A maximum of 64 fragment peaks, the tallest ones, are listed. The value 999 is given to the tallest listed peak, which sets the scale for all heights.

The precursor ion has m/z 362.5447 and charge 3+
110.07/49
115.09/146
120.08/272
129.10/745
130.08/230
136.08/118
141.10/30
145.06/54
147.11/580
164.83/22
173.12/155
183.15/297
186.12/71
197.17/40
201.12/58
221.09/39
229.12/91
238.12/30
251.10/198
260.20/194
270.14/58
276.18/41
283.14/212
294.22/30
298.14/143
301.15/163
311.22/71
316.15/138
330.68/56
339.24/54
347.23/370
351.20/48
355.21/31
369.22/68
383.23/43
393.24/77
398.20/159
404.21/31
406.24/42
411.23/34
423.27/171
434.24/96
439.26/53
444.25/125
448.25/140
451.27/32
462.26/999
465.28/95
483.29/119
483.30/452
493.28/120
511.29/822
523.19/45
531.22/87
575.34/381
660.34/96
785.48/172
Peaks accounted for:
147.11,y1 +K
260.20,y2 +I
347.23,y3 +S
462.26,y4 +D
575.34,y5 +L
785.48,y7 +PI
393.24,y7++
301.15,b3 +N[Deamidated]GK
398.20,b4 +P
511.29,b5 +I
129.10,y1-H2O
444.25,y4-H2O
283.14,b3-H2O
493.28,b5-H2O
145.06,a2
483.29,a5
186.12,internal GK
201.12,internal SI
229.12,internal LD
298.14,internal LDS-H2O
316.15,internal LDS
339.24,internal KPI
439.26,internal PILD
Putative peptide: N[Deamidated]GKPILDSIK (secure, 99%)
Formula: C48H84N12O16 | Theoretical neutral mass: 1084.6128 Da | Precursor error: -0.5 ppm | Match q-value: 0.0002 | Neutral mass: 1084.612 Da | Stretches of unproven order: N1-K3

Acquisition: The sample was digested using trypsin.